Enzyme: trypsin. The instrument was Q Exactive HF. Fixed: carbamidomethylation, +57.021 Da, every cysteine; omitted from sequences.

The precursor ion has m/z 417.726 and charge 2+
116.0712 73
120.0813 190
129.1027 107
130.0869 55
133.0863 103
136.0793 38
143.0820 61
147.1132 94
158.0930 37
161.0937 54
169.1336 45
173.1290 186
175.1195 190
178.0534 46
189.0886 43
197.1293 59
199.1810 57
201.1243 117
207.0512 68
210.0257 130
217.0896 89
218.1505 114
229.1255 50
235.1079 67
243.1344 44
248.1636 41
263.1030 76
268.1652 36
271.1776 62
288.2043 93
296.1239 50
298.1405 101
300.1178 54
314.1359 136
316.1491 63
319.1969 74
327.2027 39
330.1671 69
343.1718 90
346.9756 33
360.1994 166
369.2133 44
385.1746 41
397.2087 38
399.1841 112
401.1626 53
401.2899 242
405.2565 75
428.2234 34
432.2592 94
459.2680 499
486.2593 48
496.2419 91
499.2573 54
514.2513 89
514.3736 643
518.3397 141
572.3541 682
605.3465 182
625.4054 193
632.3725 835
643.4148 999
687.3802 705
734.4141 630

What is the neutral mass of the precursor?
833.437 Da, from (m/z − 1.00728) × 2.

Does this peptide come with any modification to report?
None.

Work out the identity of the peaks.
imm F 120.0813, y1-NH3 158.0930, y1 175.1195, a2 235.1079, b2 263.1030, IVN internal 327.2027, y3-NH3 343.1718, y3 360.1994, y4 459.2680, y5 572.3541, y6 687.3802

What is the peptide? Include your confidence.
FDIVNAR
Confidence in the match: 99%
Other contenders: none in contention

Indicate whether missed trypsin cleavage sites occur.
No missed sites.

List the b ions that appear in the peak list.
b2.

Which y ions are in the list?
y1, y3, y4, y5 and y6.